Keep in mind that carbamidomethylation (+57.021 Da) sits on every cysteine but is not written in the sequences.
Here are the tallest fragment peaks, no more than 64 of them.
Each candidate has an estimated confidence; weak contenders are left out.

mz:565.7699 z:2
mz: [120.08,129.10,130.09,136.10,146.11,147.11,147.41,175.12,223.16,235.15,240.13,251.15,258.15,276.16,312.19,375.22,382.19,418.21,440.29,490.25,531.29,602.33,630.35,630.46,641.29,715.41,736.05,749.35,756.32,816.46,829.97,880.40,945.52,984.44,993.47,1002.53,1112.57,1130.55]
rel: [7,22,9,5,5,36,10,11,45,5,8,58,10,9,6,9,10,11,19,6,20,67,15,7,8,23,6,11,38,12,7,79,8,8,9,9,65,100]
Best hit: HLMCVDVEK 0.99
Mods: only the fixed ones
Calculated mass: 1129.5260 Da
Mass error: -0.7 ppm
Cleavages seen: 7 of 8
Explained peaks:
129.10 y1-H2O
130.09 y1-NH3
147.11 y1
223.16 a2
251.15 b2
258.15 y2-H2O
276.16 y2
375.22 y3
382.19 b3
490.25 y4
641.29 b5
749.35 y6
756.32 b6
880.40 y7
984.44 b8
993.47 y8

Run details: The study's record names Spodoptera frugiperda and Trichoplusia ni. The sample: strain: High Five; material: cells; extract: tryptic peptides, high pH reversed-phase prefractionated; method: MaxQuant Andromeda peak list, HCD FTMS. Protein cleavage by trypsin. Processing: isotope clusters collapsed and converted to charge 1; other peaks left as measured.